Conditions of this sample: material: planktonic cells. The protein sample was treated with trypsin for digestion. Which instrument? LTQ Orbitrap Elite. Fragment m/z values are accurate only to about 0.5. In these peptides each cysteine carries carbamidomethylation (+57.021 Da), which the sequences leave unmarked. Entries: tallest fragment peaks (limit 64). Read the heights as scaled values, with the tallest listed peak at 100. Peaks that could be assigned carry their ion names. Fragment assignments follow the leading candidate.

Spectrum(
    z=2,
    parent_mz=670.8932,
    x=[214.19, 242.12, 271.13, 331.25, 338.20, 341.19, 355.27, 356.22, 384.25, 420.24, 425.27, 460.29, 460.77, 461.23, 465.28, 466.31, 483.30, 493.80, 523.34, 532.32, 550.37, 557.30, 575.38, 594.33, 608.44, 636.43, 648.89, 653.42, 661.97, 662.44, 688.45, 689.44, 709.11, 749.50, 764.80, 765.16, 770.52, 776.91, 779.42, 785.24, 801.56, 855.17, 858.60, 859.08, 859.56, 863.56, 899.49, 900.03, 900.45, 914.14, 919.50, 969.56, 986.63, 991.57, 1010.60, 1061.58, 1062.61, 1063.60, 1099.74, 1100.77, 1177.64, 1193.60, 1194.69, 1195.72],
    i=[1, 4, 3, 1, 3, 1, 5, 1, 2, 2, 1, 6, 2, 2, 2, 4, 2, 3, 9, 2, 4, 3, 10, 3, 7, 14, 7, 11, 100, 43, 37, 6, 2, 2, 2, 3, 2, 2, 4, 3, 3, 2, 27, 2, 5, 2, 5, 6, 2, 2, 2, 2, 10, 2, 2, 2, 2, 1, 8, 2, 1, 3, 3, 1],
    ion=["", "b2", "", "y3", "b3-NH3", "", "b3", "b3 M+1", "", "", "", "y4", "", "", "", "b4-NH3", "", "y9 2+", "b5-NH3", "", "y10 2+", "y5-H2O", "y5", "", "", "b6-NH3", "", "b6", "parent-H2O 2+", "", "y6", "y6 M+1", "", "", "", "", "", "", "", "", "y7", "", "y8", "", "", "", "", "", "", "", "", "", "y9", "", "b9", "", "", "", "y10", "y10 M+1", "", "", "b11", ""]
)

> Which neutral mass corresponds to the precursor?
Subtract 1.00728 from the m/z and multiply the result by 2: 1339.772 Da.

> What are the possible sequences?
QLLQGILDELAK
Estimated confidence: 99%
Alternative assignments: n/a

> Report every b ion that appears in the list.
b2, b3, b6, b9 and b11.

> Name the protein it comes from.
Uncharacterized protein (BAE27_10015, A0A1E7YLN6), residues 169 to 180; the same sequence is also encoded elsewhere (other genes: 1).